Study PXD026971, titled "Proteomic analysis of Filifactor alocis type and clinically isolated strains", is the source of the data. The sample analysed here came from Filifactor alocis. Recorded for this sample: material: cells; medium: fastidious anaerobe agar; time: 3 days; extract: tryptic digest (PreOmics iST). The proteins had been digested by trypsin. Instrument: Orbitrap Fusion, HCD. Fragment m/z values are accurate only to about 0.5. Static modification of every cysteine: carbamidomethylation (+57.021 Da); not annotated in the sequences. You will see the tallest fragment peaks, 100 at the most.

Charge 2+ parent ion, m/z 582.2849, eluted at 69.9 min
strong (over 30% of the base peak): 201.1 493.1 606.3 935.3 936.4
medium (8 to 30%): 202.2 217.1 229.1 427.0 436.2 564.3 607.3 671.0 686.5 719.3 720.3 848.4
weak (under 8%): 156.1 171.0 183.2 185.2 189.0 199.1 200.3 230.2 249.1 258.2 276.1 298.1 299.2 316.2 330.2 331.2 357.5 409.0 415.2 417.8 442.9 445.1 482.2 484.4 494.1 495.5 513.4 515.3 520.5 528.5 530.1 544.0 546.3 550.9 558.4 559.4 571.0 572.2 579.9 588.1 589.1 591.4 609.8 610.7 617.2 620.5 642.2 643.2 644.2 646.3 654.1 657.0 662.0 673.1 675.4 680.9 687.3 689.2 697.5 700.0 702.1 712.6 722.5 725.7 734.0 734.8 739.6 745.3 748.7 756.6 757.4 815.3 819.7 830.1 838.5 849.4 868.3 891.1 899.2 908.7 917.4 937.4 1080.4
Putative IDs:
- DISELIGCEK	almost certain
Calculated mass: 1162.5540 Da
Error: +1.1 ppm
Matched intensity: 54%
Bonds covered: 7 of 9
Taxon: Filifactor alocis
Precursor neutral mass: 1162.555 Da
Order not shown by the fragments: D1-I2, E9-K10
Ion assignments: [(201.1, "a2"), (229.1, "b2"), (276.1, "y2"), (298.1, "b3-18"), (427.0, "b4-18"), (436.2, "y3"), (445.1, "b4"), (493.1, "y4"), (494.1, "y4+i"), (606.3, "y5"), (607.3, "y5+i"), (719.3, "y6"), (720.3, "y6+i"), (848.4, "y7"), (849.4, "y7+i"), (917.4, "y8-18"), (935.3, "y8"), (936.4, "y8+i")]